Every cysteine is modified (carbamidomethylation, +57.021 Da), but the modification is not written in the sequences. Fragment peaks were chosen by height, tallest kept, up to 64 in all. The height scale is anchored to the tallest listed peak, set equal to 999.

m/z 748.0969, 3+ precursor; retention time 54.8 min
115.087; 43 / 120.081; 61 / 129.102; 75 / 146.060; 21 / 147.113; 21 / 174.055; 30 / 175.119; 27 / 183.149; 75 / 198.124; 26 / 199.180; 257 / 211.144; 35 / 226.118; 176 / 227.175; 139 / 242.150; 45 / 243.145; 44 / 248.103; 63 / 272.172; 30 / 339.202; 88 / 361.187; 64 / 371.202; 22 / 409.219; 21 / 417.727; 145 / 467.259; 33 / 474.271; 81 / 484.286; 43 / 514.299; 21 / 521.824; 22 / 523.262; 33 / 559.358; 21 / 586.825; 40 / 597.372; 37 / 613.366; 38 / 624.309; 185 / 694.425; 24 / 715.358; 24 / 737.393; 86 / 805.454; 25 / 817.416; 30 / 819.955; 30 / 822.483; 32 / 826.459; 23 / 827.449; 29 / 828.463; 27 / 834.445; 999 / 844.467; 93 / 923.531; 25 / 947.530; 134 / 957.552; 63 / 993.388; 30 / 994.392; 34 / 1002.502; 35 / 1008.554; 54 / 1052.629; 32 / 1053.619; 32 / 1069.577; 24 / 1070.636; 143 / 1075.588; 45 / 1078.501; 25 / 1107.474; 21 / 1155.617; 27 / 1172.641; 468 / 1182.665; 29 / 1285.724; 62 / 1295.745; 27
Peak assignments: 175.119 (y1 +R), 409.219 (y3 +FS), 523.262 (y4 +N), 624.309 (y5 +T), 737.393 (y6 +I), 834.445 (y7 +P), 417.727 (y7 2+), 947.530 (y8 +L), 1075.588 (y9 +Q), 1172.641 (y10 +P), 586.825 (y10 2+), 1285.724 (y11 +L), 828.463 (y14 2+ +QNK), 1008.554 (y17 2+ +GW(kyn)I), 227.175 (b2 +LL), 474.271 (b4 +GW(kyn)), 957.552 (b8), 1070.636 (b9 +L), 1295.745 (b11 +PQ), 817.416 (y7-NH3), 1155.617 (y10-NH3), 819.955 (y14-NH3 2+), 1052.629 (b9-H2O), 199.180 (a2), 183.149 (int. LP-CO), 198.124 (int. PQ-CO), 211.144 (int. LP), 226.118 (int. PQ), 242.150 (int. IQ), 243.145 (int. NK), 248.103 (int. GW(kyn)), 339.202 (int. LPQ), 361.187 (int. LGW(kyn)), 371.202 (int. QNK), 484.286 (int. IQNK), 120.081 (Imm-F)
Plausible peptides:
* LLGW(kyn)IQNKLPQLPITNFSR (0.85)
* something else (0.15)
Mods: oxidation to kynurenine on W4; Molecular formula: C104H168N28O27; Calculated mass: 2241.2634 Da; Cleavages seen: 13 of 18; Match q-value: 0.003

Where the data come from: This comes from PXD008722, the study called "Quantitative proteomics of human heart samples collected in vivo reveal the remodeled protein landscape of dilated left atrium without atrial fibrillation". The sample was obtained from Homo sapiens. Experimental condition: material: right atrium biopsy; clinical group: mitral valve regurgitation; fraction: 8. For digestion, trypsin was used. Fragmentation by HCD; spectra measured on Q Exactive.